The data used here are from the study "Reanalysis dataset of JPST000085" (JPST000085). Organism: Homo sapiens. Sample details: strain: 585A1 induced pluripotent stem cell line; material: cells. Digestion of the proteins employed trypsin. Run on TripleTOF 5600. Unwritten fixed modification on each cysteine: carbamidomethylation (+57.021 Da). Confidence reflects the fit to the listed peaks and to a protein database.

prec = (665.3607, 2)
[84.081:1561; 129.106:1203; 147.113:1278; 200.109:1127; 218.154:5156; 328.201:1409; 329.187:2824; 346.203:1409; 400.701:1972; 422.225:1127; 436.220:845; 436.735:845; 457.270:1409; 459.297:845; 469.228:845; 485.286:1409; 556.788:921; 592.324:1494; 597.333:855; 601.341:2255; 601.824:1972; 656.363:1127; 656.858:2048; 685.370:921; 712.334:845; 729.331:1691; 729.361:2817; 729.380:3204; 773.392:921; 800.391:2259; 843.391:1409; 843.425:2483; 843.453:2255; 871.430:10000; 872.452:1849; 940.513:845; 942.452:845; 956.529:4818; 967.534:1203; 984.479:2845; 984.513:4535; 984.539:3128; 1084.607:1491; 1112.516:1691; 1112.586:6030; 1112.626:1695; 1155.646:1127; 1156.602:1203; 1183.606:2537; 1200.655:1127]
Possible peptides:
- RKAEEDAALQAK 99%
Mods: none | Chemical formula: C55H96N18O20 | Monoisotopic mass: 1328.7048 Da | Precursor mass error: +1.5 ppm | Bond coverage: 7 of 11 | From protein: Treacle protein (TCOF1, Q13428) | Position in protein: 63-74 | Organism: Homo sapiens | Observed mass: 1328.707 Da | Residues whose order the peaks leave open: R1-E4, E5-D6
Peak labels: 147.113: y1, 218.154: y2, 346.203: y3, 459.297: y4, 485.286: b4, 729.361: b6, 800.391: b7, 400.701: b7++, 871.430: b8, 436.220: b8++, 984.513: b9, 1112.586: b10, 556.788: b10++, 1183.606: b11, 328.201: y3-H2O, 329.187: y3-NH3, 1156.602: y11-NH3, 712.334: b6-NH3, 656.363: parent-H2O++, 656.858: parent-NH3++, 84.081: immonium K-NH3